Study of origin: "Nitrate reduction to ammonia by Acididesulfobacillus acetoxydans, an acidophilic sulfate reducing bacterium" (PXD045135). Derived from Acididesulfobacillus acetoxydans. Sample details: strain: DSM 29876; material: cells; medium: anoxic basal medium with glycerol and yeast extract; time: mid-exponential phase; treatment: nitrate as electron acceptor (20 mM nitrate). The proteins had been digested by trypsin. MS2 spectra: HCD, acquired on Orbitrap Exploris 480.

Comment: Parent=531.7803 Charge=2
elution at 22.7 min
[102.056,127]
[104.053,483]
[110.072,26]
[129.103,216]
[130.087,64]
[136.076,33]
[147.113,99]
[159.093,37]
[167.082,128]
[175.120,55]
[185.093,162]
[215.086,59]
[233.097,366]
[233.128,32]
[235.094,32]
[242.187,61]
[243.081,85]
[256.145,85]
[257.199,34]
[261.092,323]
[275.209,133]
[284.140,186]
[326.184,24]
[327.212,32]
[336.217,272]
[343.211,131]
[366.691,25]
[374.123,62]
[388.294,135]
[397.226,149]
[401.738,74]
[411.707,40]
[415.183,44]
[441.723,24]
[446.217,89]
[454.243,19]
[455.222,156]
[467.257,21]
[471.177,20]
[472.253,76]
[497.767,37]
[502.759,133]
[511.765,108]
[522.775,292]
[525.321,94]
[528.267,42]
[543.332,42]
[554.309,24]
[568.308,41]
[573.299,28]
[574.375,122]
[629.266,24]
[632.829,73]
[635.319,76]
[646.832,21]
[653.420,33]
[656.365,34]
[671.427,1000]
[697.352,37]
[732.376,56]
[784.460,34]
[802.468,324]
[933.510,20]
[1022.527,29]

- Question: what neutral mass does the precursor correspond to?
  1061.546 Da, obtained as 2 × (m/z − 1.00728).

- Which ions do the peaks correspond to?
  y1 +K: 147.11
y2 +K: 275.21
y3 +L: 388.29
y4 +W: 574.38
y5 +P: 671.43
y5++: 336.22
y6 +M: 802.47
y6++: 401.74
y7 +M: 933.51
y7++: 467.26
b2 +EM: 261.09
y1-H2O: 129.10
y1-NH3: 130.09
y2-H2O: 257.20
b2-H2O: 243.08
b3-H2O: 374.12
b4-H2O: 471.18
a1: 102.06
a2: 233.10
precursor-H2O++: 522.78
internal LK: 242.19
internal PW-CO: 256.15
internal PW: 284.14
internal PWL: 397.23
internal MPW: 415.18
internal PWLK: 525.32
internal MPWL: 528.27
imm(M): 104.05
imm(W): 159.09

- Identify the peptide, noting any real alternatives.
  EMMPWLKK (99%)
Likely also present: SARPSHWSLIEEPYEPAR [z=4] - y1 175.12, y3 343.21, y4 472.25, y5 635.32, y6 732.38, b9 1022.53